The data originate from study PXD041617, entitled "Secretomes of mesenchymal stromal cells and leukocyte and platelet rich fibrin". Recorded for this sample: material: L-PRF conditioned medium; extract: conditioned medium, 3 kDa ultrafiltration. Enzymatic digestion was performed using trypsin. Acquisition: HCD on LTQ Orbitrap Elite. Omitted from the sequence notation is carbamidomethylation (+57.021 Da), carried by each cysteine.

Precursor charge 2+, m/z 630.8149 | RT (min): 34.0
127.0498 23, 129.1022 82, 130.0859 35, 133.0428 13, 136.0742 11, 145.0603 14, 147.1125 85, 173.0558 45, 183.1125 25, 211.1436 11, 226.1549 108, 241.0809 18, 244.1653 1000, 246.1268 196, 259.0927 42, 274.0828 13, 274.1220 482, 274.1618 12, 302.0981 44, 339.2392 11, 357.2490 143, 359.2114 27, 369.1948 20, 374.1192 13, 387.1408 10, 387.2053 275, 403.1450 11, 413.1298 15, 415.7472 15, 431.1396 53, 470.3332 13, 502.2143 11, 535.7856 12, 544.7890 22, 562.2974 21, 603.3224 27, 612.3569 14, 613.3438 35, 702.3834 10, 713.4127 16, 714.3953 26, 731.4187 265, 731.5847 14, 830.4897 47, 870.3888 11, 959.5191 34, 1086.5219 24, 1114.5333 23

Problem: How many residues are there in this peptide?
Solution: Length: 11 residues.

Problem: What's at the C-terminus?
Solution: Lysine, K.

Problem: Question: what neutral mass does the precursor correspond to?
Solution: In daltons, 1259.615, from (m/z − 1.00728) × 2.

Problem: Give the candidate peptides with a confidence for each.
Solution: GDEEVPRSPFK
Est. probability: 0.95

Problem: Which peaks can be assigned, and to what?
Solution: {"129.1022": "y1-H2O", "130.0859": "y1-NH3", "145.0603": "a2", "147.1125": "y1", "173.0558": "b2", "302.0981": "b3", "374.1192": "internal-DEE", "403.1450": "a4", "413.1298": "b4-H2O", "415.7472": "y7++", "431.1396": "b4", "535.7856": "y9-H2O++", "544.7890": "y9++", "713.4127": "y6-H2O", "714.3953": "y6-NH3", "731.4187": "y6", "830.4897": "y7", "870.3888": "b8"}

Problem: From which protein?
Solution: Filamin-A (FLNA, P21333), residues 1526 to 1536.

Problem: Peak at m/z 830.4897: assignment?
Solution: Peak m/z 830.4897 -> y7: the last 7 residues (VPRSPFK), charge 1+.

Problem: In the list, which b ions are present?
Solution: b2, b3, b4 and b8.

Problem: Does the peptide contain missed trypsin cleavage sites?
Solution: 1, C-terminal to R7.